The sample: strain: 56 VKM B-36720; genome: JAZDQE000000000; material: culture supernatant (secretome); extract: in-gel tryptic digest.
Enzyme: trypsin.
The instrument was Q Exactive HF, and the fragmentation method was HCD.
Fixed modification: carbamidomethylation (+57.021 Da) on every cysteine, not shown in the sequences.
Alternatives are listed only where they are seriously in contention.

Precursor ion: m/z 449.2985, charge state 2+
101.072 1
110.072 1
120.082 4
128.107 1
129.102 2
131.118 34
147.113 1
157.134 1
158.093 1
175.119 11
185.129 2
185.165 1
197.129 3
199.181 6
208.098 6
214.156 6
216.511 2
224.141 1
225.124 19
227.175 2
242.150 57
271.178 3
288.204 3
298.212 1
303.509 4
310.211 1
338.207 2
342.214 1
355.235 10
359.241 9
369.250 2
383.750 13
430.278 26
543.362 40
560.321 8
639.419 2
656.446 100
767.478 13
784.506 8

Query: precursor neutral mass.
Taking the proton mass 1.00728 off the m/z and then multiplying by 2 gives 896.582 Da.

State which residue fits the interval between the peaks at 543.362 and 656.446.
For a gap of 113.084, the match is leucine or isoleucine (L/I), with residue mass 113.084.

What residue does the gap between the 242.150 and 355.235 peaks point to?
The peaks are 113.085 apart, matching leucine or isoleucine (L/I) with residue mass 113.084.

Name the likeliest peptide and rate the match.
- LQLLAALR (0.98)

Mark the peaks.
- imm Q, 101.072
- int. LA-CO, 157.134
- y1-NH3, 158.093
- y1, 175.119
- int. LA, 185.129
- int. LL-CO, 199.181
- a2, 214.156
- b2-H2O, 224.141
- b2-NH3, 225.124
- int. LL, 227.175
- b2, 242.150
- y2-NH3, 271.178
- y2, 288.204
- int. LLA, 298.212
- b3-NH3, 338.207
- y3-NH3, 342.214
- b3, 355.235
- y3, 359.241
- int. LLAA, 369.250
- y4, 430.278
- y5, 543.362
- y6-NH3, 639.419
- y6, 656.446
- y7-NH3, 767.478
- y7, 784.506